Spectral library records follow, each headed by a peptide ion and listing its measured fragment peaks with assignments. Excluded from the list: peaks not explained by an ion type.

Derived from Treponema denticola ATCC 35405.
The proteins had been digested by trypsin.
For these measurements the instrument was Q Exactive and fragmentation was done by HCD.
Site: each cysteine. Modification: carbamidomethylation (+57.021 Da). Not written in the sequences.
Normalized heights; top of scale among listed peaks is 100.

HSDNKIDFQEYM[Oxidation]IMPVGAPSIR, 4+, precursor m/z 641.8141
120.081	30	imm F
136.076	71	imm Y
169.134	21	int PV-CO
175.119	16	y1
197.129	8	int PV
201.123	5	int SI
225.099	7	b2
229.118	8	int ID
254.150	7	int PVG
258.111	5	int QE
276.135	6	int FQ
398.739	5	y8++
455.263	14	y4-NH3
472.290	12	y4
543.252	6	b9++
599.266	7	b10-NH3++
600.348	33	y6
607.776	24	b10++
680.797	5	b11-NH3++
689.310	15	b11++
699.416	12	y7
762.825	6	b12++
796.469	100	y8
810.380	7	b7
Confidence: 90%
Close rivals: HSDNKIDFQEYMIM[Oxidation]PVGAPSIR (prob. 10%)

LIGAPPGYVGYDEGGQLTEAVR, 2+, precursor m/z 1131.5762
136.076	6	imm Y
155.082	6	int PG
171.113	2	int IG
175.119	11	y1
195.113	2	int PP
199.181	15	a2
221.093	2	int GY
226.119	5	int GAP
227.176	9	b2
242.150	4	int QL
252.135	7	int PPG
274.188	2	y2
284.197	23	b3
318.145	12	int PGY
327.239	5	a4
339.203	4	int IGAP
345.225	9	y3
355.234	2	b4
415.198	13	int PPGY
417.214	3	int PGYV
514.267	12	int PPGYV
571.289	2	int PPGYVG
575.317	5	y5
688.399	4	y6
816.457	2	y7
873.481	3	y8
905.935	15	y17++
930.502	15	y9
945.455	4	y18-H2O++
954.462	100	y18++
1041.536	2	y10-H2O
1059.545	24	y10
1174.572	13	y11
1337.632	8	y12
1394.656	40	y13
1493.725	20	y14
1656.790	6	y15
1713.810	11	y16
1810.863	21	y17
1889.913	3	y18-H2O
1907.916	15	y18
Confidence: 99%